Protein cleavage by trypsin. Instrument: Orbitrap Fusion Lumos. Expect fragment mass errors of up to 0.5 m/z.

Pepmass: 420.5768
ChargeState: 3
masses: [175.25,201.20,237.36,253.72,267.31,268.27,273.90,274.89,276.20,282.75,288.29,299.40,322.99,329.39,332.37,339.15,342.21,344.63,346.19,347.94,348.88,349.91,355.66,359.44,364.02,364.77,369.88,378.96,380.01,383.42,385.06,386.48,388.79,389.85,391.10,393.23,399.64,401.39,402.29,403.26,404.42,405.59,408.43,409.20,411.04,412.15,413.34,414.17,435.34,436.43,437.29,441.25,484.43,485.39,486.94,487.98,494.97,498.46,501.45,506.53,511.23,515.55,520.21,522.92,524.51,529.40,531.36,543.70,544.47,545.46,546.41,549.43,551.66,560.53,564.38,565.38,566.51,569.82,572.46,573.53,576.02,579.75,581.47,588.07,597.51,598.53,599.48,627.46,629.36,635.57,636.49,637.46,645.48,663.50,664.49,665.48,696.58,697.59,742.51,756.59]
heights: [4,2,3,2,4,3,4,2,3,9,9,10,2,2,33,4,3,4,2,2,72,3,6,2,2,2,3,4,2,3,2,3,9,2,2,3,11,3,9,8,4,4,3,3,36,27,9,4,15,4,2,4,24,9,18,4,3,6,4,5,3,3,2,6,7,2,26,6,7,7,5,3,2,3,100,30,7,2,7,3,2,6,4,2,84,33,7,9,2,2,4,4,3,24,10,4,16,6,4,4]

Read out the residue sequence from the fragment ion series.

The 3+ precursor ion, m/z 420.5768, has neutral mass 1258.709 Da.

y ions read from the C-terminal end; the starting point is water plus a proton (19.018):
y1 175.25: +156.23 = R
y2 288.29: +113.04 = L/I
y3 435.34: +147.05 = a gap consistent with F, or M(+15.99)
y4 564.38: +129.04 = E
y5 663.50: +99.12 = V
The whole peptide (MH+) lies 596.22 above the last y ion, matching residues not identified by this step

b series from the N-terminal end, starting value H+ (1.007):
b 484.43: +483.42 = residues not identified by this step
b 597.51: +113.08 = L/I
b 696.58: +99.07 = V

That gives {483.42}LVE{147.05}LR; these steps do not settle the rest. Mass does not tell L from I, so L stands for either.

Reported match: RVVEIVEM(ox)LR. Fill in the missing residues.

RVVE weighs 483.281, for the gap of 483.42.
M(ox) weighs 147.035, for the gap of 147.05.
Total: 1258.707 Da calculated, 1258.709 Da from the precursor.

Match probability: 99%
Fragment ions:
  564.38 y(4)+
  597.51 b(5)+
  348.88 b(6)++
  598.53 b(5)+ iso1
  332.37 y(5)++
  565.38 y(4)+ iso1
  484.43 b(4)+
  663.50 y(5)+
  486.94 b(8)++
  696.58 b(6)+
  435.34 y(3)+
  664.49 y(5)+ iso1
  299.40 b(5)++
  485.39 b(4)+ iso1
  282.75 y(4)++
  388.79 y(6)++
  288.29 y(2)+
  697.59 b(6)+ iso1
  175.25 y(1)+
  436.43 y(3)+ iso1